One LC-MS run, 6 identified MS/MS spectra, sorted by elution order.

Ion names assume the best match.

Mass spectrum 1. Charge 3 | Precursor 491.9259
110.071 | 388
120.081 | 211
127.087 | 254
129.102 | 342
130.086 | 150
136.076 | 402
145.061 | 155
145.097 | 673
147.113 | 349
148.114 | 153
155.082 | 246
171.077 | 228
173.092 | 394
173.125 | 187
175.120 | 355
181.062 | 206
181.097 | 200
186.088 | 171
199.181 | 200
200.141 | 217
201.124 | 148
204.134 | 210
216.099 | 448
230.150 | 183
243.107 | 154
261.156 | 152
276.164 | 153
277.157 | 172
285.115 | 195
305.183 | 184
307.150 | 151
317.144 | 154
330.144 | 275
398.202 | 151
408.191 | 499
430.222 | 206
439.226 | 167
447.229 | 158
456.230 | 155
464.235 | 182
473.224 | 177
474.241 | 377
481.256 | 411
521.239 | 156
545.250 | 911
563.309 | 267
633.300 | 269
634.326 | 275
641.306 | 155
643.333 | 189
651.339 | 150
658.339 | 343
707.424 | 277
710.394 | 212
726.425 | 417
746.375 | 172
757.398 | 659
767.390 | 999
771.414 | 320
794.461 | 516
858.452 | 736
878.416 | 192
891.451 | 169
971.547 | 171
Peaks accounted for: 147.11 is y1 +K; 261.16 is y2 +N; 408.19 is y3 +M[+15.9949]; 545.25 is y4 +H; 658.34 is y5 +I; 771.41 is y6 +L; 858.45 is y7 +S; 971.55 is y8 +L; 173.09 is b2 +AT; 317.14 is b4 +SG; 129.10 is y1-H2O; 130.09 is y1-NH3; 481.26 is y4-CH4SO; 641.31 is y5-NH3; 707.42 is y6-CH4SO; 155.08 is b2-H2O; 145.10 is a2; 216.10 is SGA internal; 330.14 is SGAN internal; 110.07 is immonium H
Proposed peptides: {"ATSGANLSLIHM[+15.9949]NK via the M+1 peak": 0.98}
Modifications: oxidation on M12 | Elemental formula: C61H105N19O21S | Matched intensity: 41% | Cleavages seen: 10 of 13 | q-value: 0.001

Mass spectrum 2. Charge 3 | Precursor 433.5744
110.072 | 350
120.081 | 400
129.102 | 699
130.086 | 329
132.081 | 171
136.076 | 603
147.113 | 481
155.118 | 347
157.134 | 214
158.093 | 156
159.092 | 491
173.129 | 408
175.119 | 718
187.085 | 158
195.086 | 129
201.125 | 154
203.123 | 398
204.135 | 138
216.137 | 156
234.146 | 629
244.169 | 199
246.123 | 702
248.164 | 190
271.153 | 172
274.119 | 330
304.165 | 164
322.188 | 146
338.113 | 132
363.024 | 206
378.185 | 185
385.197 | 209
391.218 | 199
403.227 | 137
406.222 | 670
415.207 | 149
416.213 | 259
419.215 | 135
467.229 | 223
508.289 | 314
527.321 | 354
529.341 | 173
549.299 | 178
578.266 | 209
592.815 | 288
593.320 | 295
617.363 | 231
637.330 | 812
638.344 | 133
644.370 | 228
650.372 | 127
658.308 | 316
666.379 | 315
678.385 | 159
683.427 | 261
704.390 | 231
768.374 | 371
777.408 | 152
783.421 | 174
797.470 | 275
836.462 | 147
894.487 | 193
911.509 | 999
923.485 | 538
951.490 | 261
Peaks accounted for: 147.11 is y1 +K; 234.15 is y2 +S; 527.32 is y5 +PPV; 683.43 is y6 +R; 797.47 is y7 +N; 911.51 is y8 +N; 549.30 is y9++ +W; 592.82 is y10++ +S; 201.13 is b2 +IS; 129.10 is y1-H2O; 130.09 is y1-NH3; 216.14 is y2-H2O; 894.49 is y8-NH3; 173.13 is a2; 385.20 is NNR internal; 159.09 is immonium W; 593.32 is y10++ isotope
Proposed peptides: {"ISWNNRPPVSK via the M+1 peak": 0.99}
Modifications: none | Elemental formula: C58H92N18O16 | Matched intensity: 33% | Cleavages seen: 8 of 10 | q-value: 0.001

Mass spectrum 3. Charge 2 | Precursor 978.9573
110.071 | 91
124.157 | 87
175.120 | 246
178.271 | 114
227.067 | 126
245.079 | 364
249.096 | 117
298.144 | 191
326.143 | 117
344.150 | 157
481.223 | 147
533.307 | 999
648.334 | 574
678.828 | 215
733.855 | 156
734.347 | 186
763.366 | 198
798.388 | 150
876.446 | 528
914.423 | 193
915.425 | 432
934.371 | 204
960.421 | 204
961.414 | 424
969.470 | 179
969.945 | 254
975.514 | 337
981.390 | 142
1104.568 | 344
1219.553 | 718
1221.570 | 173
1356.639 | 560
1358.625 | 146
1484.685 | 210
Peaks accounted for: 175.12 is y1 +R; 533.31 is y5; 648.33 is y6 +D; 763.37 is y7 +D; 876.45 is y8 +L; 975.51 is y9 +V; 1104.57 is y10 +E; 1356.64 is y12 +HD; 678.83 is y12++; 1484.69 is y13 +Q; 245.08 is b2 +ED; 344.15 is b3 +V; 981.39 is b8; 733.86 is y13-H2O++; 734.35 is y13-NH3++; 227.07 is b2-H2O; 969.95 is precursor-NH3++; 110.07 is immonium H
Proposed peptides: {"EDVQQHDEVLDDGTTVR via the M+1 peak": 0.99}
Modifications: none | Elemental formula: C79H126N24O34 | Matched intensity: 61% | Cleavages seen: 11 of 16 | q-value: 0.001

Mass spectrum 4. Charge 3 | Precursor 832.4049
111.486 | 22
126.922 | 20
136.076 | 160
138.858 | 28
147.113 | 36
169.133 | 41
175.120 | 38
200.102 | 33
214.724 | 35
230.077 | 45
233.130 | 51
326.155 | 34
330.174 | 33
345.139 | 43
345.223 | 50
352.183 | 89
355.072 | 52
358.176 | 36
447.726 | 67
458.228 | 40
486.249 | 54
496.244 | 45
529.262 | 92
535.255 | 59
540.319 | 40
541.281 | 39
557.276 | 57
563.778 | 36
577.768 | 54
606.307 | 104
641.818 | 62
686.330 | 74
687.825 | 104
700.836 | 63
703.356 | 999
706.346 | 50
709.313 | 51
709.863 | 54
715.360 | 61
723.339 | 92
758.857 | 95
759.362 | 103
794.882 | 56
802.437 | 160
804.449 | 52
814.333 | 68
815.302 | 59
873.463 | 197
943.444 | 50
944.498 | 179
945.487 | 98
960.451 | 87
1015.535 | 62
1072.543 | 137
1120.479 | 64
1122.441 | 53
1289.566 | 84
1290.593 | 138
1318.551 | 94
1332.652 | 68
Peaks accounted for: 175.12 is y1 +R; 535.26 is y4 +SC[+57.0215]L; 606.31 is y5 +A; 703.36 is y6 +P; 352.18 is y6++; 802.44 is y7 +V; 873.46 is y8 +A; 944.50 is y9 +A; 1072.54 is y10 +Q; 686.33 is y6-NH3; 200.10 is QA internal; 230.08 is ND internal; 358.18 is YPP internal; 136.08 is immonium Y
Proposed peptides: {"NKEMLNDYPPYGQAAVPASC[+57.0215]LR via the M+1 peak": 0.85}
Modifications: carbamidomethylation on C20 | Elemental formula: C108H168N30O34S2 | Matched intensity: 46% | Cleavages seen: 8 of 21 | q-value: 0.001

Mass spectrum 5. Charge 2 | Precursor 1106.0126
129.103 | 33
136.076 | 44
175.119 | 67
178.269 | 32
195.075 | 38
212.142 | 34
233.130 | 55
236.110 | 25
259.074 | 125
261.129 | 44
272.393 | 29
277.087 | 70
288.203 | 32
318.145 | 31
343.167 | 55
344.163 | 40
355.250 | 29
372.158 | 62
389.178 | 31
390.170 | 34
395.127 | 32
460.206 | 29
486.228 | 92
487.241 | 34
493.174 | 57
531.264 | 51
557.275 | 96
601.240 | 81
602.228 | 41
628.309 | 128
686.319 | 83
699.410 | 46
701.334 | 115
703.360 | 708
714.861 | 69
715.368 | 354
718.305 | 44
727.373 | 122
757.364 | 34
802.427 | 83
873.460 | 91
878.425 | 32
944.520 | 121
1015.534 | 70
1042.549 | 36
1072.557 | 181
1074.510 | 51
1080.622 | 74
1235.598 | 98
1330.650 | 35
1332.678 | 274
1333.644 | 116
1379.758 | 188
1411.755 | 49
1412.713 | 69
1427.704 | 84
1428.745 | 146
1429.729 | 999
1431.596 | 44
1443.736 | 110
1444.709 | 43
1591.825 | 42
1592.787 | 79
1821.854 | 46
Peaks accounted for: 175.12 is y1 +R; 288.20 is y2 +L; 1015.53 is y10; 1072.56 is y11 +G; 1332.68 is y13 +PY; 1429.73 is y14 +P; 715.37 is y14++; 1592.79 is y15 +Y; 1821.85 is y17 +ND; 277.09 is b2 +EM[+15.9949]; 390.17 is b3 +L; 1412.71 is y14-NH3; 259.07 is b2-H2O; 372.16 is b3-H2O; 718.31 is b6-CH4SO; 233.13 is M[+15.9949]L-CO internal; 261.13 is M[+15.9949]L internal; 318.15 is PYG internal; 136.08 is immonium Y
Proposed peptides: {"EM[+15.9949]LNDYPPYGQAAVPASCLR": 0.99}
Modifications: oxidation on M2 | Elemental formula: C96H147N25O31S2 | Matched intensity: 43% | Cleavages seen: 9 of 19 | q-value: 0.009

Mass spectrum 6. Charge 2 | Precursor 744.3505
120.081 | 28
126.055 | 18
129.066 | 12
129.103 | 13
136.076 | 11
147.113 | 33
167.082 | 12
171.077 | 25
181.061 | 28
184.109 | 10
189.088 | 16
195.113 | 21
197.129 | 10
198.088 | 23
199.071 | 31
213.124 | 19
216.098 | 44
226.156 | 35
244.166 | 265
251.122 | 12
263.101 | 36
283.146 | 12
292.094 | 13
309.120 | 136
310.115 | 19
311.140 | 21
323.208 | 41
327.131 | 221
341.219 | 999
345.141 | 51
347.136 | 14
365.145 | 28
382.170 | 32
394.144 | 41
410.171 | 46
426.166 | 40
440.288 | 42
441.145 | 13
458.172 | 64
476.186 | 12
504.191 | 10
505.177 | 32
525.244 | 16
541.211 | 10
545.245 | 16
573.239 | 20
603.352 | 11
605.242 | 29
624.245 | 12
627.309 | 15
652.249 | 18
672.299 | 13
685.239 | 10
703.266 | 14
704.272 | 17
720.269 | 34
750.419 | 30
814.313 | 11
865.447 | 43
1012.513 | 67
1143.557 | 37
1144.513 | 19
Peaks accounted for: 147.11 is y1 +K; 244.17 is y2 +P; 341.22 is y3 +P; 440.29 is y4 +V; 603.35 is y5 +Y; 750.42 is y6 +F; 865.45 is y7 +D; 1012.51 is y8 +F; 1143.56 is y9 +M; 216.10 is b2 +QS; 345.14 is b3 +Q[+0.9840]; 476.19 is b4 +M; 129.10 is y1-H2O; 226.16 is y2-H2O; 323.21 is y3-H2O; 198.09 is b2-H2O; 199.07 is b2-NH3; 327.13 is b3-H2O; 458.17 is b4-H2O; 605.24 is b5-H2O; 720.27 is b6-H2O; 195.11 is PP internal; 197.13 is VP internal; 263.10 is FD internal; 283.15 is FY-CO internal; 311.14 is FY internal; 394.14 is MFD internal; 410.17 is FDF internal; 426.17 is DFY internal; 541.21 is MFDF internal; 573.24 is FDFY internal; 120.08 is immonium F; 136.08 is immonium Y
Proposed peptides: {"QSQ[+0.9840]MFDFYVPPK": 0.90, "Q[+0.9840]SQMFDFYVPPK": 0.05}
Modifications: deamidation on Q3 | Elemental formula: C70H98N14O20S | Matched intensity: 80% | Cleavages seen: 10 of 11 | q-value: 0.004

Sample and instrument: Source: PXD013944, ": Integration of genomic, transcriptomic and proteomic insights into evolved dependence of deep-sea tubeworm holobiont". Experimental condition: organism: Paraescarpia echinospica with endosymbiont; material: trophosome; setting: deep-sea cold seep. Digestion of the proteins employed trypsin. Instrument for these spectra: LTQ Orbitrap.